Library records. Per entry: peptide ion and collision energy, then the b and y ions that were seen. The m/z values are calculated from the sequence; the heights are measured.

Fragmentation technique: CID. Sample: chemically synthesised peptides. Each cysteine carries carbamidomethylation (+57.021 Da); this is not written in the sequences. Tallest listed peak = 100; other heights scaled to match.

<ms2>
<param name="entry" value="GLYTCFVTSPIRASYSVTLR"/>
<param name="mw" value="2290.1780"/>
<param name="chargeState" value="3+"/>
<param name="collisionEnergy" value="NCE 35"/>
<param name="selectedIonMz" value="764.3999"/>
<peak_list>
<peak mz="288.179" I="9" ann="y5++"/>
<peak mz="288.203" I="9" ann="y2"/>
<peak mz="334.176" I="14" ann="b3"/>
<peak mz="389.251" I="14" ann="y3"/>
<peak mz="413.227" I="3" ann="y7++"/>
<peak mz="435.224" I="12" ann="b4"/>
<peak mz="448.745" I="7" ann="y8++"/>
<peak mz="488.319" I="17" ann="y4"/>
<peak mz="526.796" I="17" ann="y9++"/>
<peak mz="575.351" I="43" ann="y5"/>
<peak mz="583.338" I="8" ann="y10++"/>
<peak mz="595.254" I="28" ann="b5"/>
<peak mz="631.864" I="47" ann="y11++"/>
<peak mz="675.380" I="53" ann="y12++"/>
<peak mz="725.904" I="72" ann="y13++"/>
<peak mz="733.877" I="44" ann="b13++"/>
<peak mz="738.414" I="46" ann="y6"/>
<peak mz="742.323" I="52" ann="b6"/>
<peak mz="775.438" I="47" ann="y14++"/>
<peak mz="777.393" I="13" ann="b14++"/>
<peak mz="825.446" I="18" ann="y7"/>
<peak mz="841.391" I="26" ann="b7"/>
<peak mz="848.973" I="43" ann="y15++"/>
<peak mz="896.484" I="17" ann="y8"/>
<peak mz="902.440" I="16" ann="b16++"/>
<peak mz="928.988" I="63" ann="y16++"/>
<peak mz="942.439" I="28" ann="b8"/>
<peak mz="951.975" I="28" ann="b17++"/>
<peak mz="979.512" I="100" ann="y17++"/>
<peak mz="1002.498" I="16" ann="b18++"/>
<peak mz="1029.471" I="17" ann="b9"/>
<peak mz="1052.585" I="26" ann="y9"/>
<peak mz="1059.040" I="24" ann="b19++"/>
<peak mz="1117.586" I="5" ann="y19++"/>
<peak mz="1126.524" I="5" ann="b10"/>
<peak mz="1165.669" I="4" ann="y10"/>
<peak mz="1239.608" I="6" ann="b11"/>
<peak mz="1958.016" I="1" ann="y17"/>
</peak_list>
</ms2>

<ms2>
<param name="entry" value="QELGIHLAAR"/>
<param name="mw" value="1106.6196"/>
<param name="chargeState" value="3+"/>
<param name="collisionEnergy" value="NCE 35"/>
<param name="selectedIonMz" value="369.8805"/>
<peak_list>
<peak mz="159.100" I="1" ann="y3++"/>
<peak mz="175.119" I="4" ann="y1"/>
<peak mz="215.642" I="1" ann="y4++"/>
<peak mz="246.156" I="4" ann="y2"/>
<peak mz="258.108" I="2" ann="b2"/>
<peak mz="284.172" I="100" ann="y5++"/>
<peak mz="317.193" I="40" ann="y3"/>
<peak mz="339.682" I="2" ann="b6++"/>
<peak mz="340.714" I="12" ann="y6++"/>
<peak mz="369.224" I="1" ann="y7++"/>
<peak mz="371.193" I="1" ann="b3"/>
<peak mz="396.224" I="1" ann="b7++"/>
<peak mz="425.767" I="51" ann="y8++"/>
<peak mz="428.214" I="1" ann="b4"/>
<peak mz="430.277" I="52" ann="y4"/>
<peak mz="467.261" I="1" ann="b9++"/>
<peak mz="490.288" I="3" ann="y9++"/>
<peak mz="541.298" I="1" ann="b5"/>
<peak mz="567.336" I="8" ann="y5"/>
<peak mz="678.357" I="1" ann="b6"/>
<peak mz="680.420" I="1" ann="y6"/>
<peak mz="737.442" I="1" ann="y7"/>
</peak_list>
</ms2>

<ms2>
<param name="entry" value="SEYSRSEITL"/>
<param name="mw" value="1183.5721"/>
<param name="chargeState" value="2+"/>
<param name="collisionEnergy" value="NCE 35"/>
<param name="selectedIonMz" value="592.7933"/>
<peak_list>
<peak mz="217.082" I="5" ann="b2"/>
<peak mz="233.150" I="29" ann="y2"/>
<peak mz="346.234" I="4" ann="y3"/>
<peak mz="355.659" I="1" ann="b6++"/>
<peak mz="380.145" I="2" ann="b3"/>
<peak mz="403.224" I="1" ann="y7++"/>
<peak mz="420.180" I="1" ann="b7++"/>
<peak mz="467.177" I="1" ann="b4"/>
<peak mz="475.276" I="2" ann="y4"/>
<peak mz="476.722" I="7" ann="b8++"/>
<peak mz="484.756" I="12" ann="y8++"/>
<peak mz="527.246" I="100" ann="b9++"/>
<peak mz="549.277" I="2" ann="y9++"/>
<peak mz="562.308" I="4" ann="y5"/>
<peak mz="623.278" I="5" ann="b5"/>
<peak mz="710.310" I="2" ann="b6"/>
<peak mz="718.409" I="2" ann="y6"/>
<peak mz="805.441" I="6" ann="y7"/>
<peak mz="839.353" I="13" ann="b7"/>
<peak mz="952.437" I="72" ann="b8"/>
<peak mz="968.505" I="15" ann="y8"/>
<peak mz="1053.485" I="9" ann="b9"/>
<peak mz="1097.547" I="1" ann="y9"/>
</peak_list>
</ms2>

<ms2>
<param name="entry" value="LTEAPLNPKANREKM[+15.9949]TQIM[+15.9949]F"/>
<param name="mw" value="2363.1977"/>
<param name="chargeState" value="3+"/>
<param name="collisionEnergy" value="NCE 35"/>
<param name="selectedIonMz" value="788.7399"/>
<peak_list>
<peak mz="313.122" I="2" ann="y2"/>
<peak mz="344.182" I="2" ann="b3"/>
<peak mz="415.219" I="3" ann="b4"/>
<peak mz="426.206" I="1" ann="y3"/>
<peak mz="512.271" I="1" ann="b5"/>
<peak mz="518.295" I="1" ann="b10++"/>
<peak mz="530.246" I="1" ann="y8++"/>
<peak mz="554.264" I="1" ann="y4"/>
<peak mz="575.317" I="1" ann="b11++"/>
<peak mz="608.297" I="1" ann="y9++"/>
<peak mz="625.356" I="1" ann="b6"/>
<peak mz="653.367" I="1" ann="b12++"/>
<peak mz="655.312" I="1" ann="y5"/>
<peak mz="665.318" I="1" ann="y10++"/>
<peak mz="717.889" I="21" ann="b13++"/>
<peak mz="739.398" I="3" ann="b7"/>
<peak mz="764.884" I="1" ann="y12++"/>
<peak mz="781.936" I="1" ann="b14++"/>
<peak mz="802.347" I="1" ann="y6"/>
<peak mz="813.411" I="9" ann="y13++"/>
<peak mz="836.451" I="1" ann="b8"/>
<peak mz="855.454" I="2" ann="b15++"/>
<peak mz="870.432" I="4" ann="y14++"/>
<peak mz="905.978" I="1" ann="b16++"/>
<peak mz="926.974" I="3" ann="y15++"/>
<peak mz="930.442" I="1" ann="y7"/>
<peak mz="964.546" I="1" ann="b9"/>
<peak mz="970.007" I="5" ann="b17++"/>
<peak mz="975.500" I="100" ann="y16++"/>
<peak mz="1011.019" I="28" ann="y17++"/>
<peak mz="1026.549" I="12" ann="b18++"/>
<peak mz="1035.583" I="1" ann="b10"/>
<peak mz="1059.485" I="1" ann="y8"/>
<peak mz="1075.540" I="52" ann="y18++"/>
<peak mz="1126.064" I="8" ann="y19++"/>
<peak mz="1149.626" I="1" ann="b11"/>
<peak mz="1215.586" I="1" ann="y9"/>
<peak mz="1305.727" I="1" ann="b12"/>
<peak mz="1329.629" I="1" ann="y10"/>
<peak mz="1400.666" I="1" ann="y11"/>
<peak mz="1434.770" I="1" ann="b13"/>
<peak mz="1562.865" I="1" ann="b14"/>
<peak mz="1625.814" I="1" ann="y13"/>
</peak_list>
</ms2>

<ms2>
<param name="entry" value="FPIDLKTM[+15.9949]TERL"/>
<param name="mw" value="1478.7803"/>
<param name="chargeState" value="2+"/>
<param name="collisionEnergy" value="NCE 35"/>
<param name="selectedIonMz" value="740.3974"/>
<peak_list>
<peak mz="245.128" I="11" ann="b2"/>
<peak mz="288.203" I="20" ann="y2"/>
<peak mz="358.213" I="13" ann="b3"/>
<peak mz="408.237" I="1" ann="b7++"/>
<peak mz="417.246" I="7" ann="y3"/>
<peak mz="447.739" I="6" ann="y7++"/>
<peak mz="473.239" I="75" ann="b4"/>
<peak mz="504.281" I="24" ann="y8++"/>
<peak mz="518.293" I="17" ann="y4"/>
<peak mz="532.278" I="1" ann="b9++"/>
<peak mz="561.795" I="33" ann="y9++"/>
<peak mz="586.324" I="41" ann="b5"/>
<peak mz="618.337" I="42" ann="y10++"/>
<peak mz="665.329" I="38" ann="y5"/>
<peak mz="666.863" I="100" ann="y11++"/>
<peak mz="674.850" I="81" ann="b11++"/>
<peak mz="714.419" I="56" ann="b6"/>
<peak mz="766.376" I="91" ann="y6"/>
<peak mz="815.466" I="5" ann="b7"/>
<peak mz="894.471" I="58" ann="y7"/>
<peak mz="962.502" I="9" ann="b8"/>
<peak mz="1007.555" I="75" ann="y8"/>
<peak mz="1063.549" I="2" ann="b9"/>
<peak mz="1122.582" I="50" ann="y9"/>
<peak mz="1192.592" I="8" ann="b10"/>
<peak mz="1235.666" I="23" ann="y10"/>
<peak mz="1332.719" I="2" ann="y11"/>
</peak_list>
</ms2>

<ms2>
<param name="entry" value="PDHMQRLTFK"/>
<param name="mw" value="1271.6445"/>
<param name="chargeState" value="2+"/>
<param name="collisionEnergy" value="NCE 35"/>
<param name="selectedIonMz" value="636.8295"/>
<peak_list>
<peak mz="213.087" I="1" ann="b2"/>
<peak mz="294.181" I="4" ann="y2"/>
<peak mz="305.126" I="1" ann="b5++"/>
<peak mz="350.146" I="2" ann="b3"/>
<peak mz="383.177" I="1" ann="b6++"/>
<peak mz="395.229" I="5" ann="y3"/>
<peak mz="462.260" I="2" ann="y7++"/>
<peak mz="481.186" I="5" ann="b4"/>
<peak mz="490.243" I="10" ann="b8++"/>
<peak mz="508.313" I="4" ann="y4"/>
<peak mz="530.790" I="100" ann="y8++"/>
<peak mz="563.777" I="9" ann="b9++"/>
<peak mz="588.303" I="6" ann="y9++"/>
<peak mz="609.245" I="6" ann="b5"/>
<peak mz="664.414" I="3" ann="y5"/>
<peak mz="765.346" I="2" ann="b6"/>
<peak mz="792.473" I="5" ann="y6"/>
<peak mz="878.430" I="4" ann="b7"/>
<peak mz="923.513" I="8" ann="y7"/>
<peak mz="979.478" I="6" ann="b8"/>
<peak mz="1060.572" I="3" ann="y8"/>
<peak mz="1126.546" I="6" ann="b9"/>
<peak mz="1175.599" I="1" ann="y9"/>
</peak_list>
</ms2>

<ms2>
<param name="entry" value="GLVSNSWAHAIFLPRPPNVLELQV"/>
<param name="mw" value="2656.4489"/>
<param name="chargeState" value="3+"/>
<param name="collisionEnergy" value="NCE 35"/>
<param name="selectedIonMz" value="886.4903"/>
<peak_list>
<peak mz="270.181" I="1" ann="b3"/>
<peak mz="357.213" I="1" ann="b4"/>
<peak mz="359.229" I="7" ann="y3"/>
<peak mz="471.256" I="2" ann="b5"/>
<peak mz="476.735" I="1" ann="b9++"/>
<peak mz="488.271" I="4" ann="y4"/>
<peak mz="512.254" I="5" ann="b10++"/>
<peak mz="558.288" I="1" ann="b6"/>
<peak mz="568.796" I="12" ann="b11++"/>
<peak mz="582.840" I="4" ann="y10++"/>
<peak mz="601.356" I="5" ann="y5"/>
<peak mz="642.330" I="27" ann="b12++"/>
<peak mz="687.909" I="14" ann="y12++"/>
<peak mz="698.872" I="100" ann="b13++"/>
<peak mz="700.424" I="11" ann="y6"/>
<peak mz="744.367" I="1" ann="b7"/>
<peak mz="747.399" I="2" ann="b14++"/>
<peak mz="761.443" I="21" ann="y13++"/>
<peak mz="814.467" I="2" ann="y7"/>
<peak mz="815.405" I="2" ann="b8"/>
<peak mz="817.985" I="2" ann="y14++"/>
<peak mz="825.449" I="56" ann="b15++"/>
<peak mz="853.504" I="4" ann="y15++"/>
<peak mz="911.520" I="1" ann="y8"/>
<peak mz="922.033" I="1" ann="y16++"/>
<peak mz="922.502" I="3" ann="b17++"/>
<peak mz="952.464" I="1" ann="b9"/>
<peak mz="957.552" I="1" ann="y17++"/>
<peak mz="1008.572" I="11" ann="y9"/>
<peak mz="1023.501" I="5" ann="b10"/>
<peak mz="1136.585" I="14" ann="b11"/>
<peak mz="1151.129" I="93" ann="y20++"/>
<peak mz="1164.674" I="4" ann="y10"/>
<peak mz="1194.645" I="1" ann="y21++"/>
<peak mz="1244.179" I="1" ann="y22++"/>
<peak mz="1261.726" I="22" ann="y11"/>
<peak mz="1283.653" I="13" ann="b12"/>
<peak mz="1374.810" I="2" ann="y12"/>
<peak mz="1396.737" I="17" ann="b13"/>
<peak mz="1493.790" I="1" ann="b14"/>
<peak mz="1521.879" I="1" ann="y13"/>
</peak_list>
</ms2>